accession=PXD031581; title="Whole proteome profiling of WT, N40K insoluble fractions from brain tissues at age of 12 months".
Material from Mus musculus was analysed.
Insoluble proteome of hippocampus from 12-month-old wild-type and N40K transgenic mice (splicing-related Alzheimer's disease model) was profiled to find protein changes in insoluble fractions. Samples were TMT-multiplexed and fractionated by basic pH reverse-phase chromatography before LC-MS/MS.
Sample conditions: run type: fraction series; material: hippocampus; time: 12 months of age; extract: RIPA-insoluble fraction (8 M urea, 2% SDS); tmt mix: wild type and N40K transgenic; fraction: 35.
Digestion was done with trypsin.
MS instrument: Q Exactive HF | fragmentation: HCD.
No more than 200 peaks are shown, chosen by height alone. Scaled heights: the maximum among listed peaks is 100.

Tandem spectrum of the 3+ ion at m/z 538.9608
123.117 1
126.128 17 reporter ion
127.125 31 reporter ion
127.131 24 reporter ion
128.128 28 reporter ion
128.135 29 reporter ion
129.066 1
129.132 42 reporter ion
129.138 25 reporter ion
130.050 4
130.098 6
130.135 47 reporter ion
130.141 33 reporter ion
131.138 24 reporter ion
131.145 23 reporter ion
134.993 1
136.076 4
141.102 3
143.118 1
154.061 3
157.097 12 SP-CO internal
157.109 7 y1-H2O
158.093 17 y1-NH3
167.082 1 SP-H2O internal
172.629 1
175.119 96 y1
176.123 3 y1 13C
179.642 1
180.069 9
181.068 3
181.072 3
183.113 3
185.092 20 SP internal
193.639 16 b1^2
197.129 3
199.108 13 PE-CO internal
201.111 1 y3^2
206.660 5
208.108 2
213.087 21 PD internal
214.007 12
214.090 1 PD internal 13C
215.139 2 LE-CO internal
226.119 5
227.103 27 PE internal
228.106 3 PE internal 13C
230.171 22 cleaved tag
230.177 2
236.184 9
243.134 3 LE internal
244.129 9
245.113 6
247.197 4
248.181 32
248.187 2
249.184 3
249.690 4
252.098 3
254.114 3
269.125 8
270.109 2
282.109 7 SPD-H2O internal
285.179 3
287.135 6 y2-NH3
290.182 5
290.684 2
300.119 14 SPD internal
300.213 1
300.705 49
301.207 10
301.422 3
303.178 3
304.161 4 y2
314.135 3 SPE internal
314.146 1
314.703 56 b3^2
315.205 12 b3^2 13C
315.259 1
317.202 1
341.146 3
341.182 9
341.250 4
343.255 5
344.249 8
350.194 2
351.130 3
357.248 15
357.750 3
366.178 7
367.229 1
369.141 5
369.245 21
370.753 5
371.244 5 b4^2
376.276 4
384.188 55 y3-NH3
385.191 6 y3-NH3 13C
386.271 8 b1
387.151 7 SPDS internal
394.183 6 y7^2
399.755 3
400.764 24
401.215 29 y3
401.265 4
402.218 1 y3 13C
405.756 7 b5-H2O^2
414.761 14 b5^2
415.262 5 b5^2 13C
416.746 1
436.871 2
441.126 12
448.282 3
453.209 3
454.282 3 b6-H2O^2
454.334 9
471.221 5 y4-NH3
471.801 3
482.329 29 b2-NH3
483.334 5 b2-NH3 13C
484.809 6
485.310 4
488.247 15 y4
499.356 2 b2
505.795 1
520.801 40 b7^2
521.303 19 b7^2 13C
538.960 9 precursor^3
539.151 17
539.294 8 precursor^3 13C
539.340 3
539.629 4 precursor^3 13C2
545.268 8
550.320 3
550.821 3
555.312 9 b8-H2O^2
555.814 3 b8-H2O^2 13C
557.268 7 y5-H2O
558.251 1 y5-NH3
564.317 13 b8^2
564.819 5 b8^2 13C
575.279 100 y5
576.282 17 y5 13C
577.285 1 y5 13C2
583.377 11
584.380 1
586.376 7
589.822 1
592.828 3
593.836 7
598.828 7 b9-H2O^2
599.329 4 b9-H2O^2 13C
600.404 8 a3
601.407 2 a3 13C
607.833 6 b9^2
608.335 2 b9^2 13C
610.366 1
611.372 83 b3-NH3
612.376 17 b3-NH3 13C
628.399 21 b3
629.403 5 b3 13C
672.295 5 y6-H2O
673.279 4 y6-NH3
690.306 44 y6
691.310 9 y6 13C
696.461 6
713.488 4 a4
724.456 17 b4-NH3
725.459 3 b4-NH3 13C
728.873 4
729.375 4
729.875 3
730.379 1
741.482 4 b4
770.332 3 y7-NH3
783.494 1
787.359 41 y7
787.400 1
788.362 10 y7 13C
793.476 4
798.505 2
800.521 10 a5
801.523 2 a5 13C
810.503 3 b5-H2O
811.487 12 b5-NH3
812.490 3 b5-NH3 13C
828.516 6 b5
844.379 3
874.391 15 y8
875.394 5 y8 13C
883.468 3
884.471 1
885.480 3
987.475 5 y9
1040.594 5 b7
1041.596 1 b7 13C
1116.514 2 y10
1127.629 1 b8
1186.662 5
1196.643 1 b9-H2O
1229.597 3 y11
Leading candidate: [TMT6plex]-RLEISPDSSPER (99%)
Mass error: +1.8 ppm; Bonds covered: 11 of 11; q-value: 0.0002; From protein: Plakophilin-2 (Pkp2, Q9CQ73); Position in protein: 147-158; Protein's organism: Mus musculus; Order not shown by the fragments: none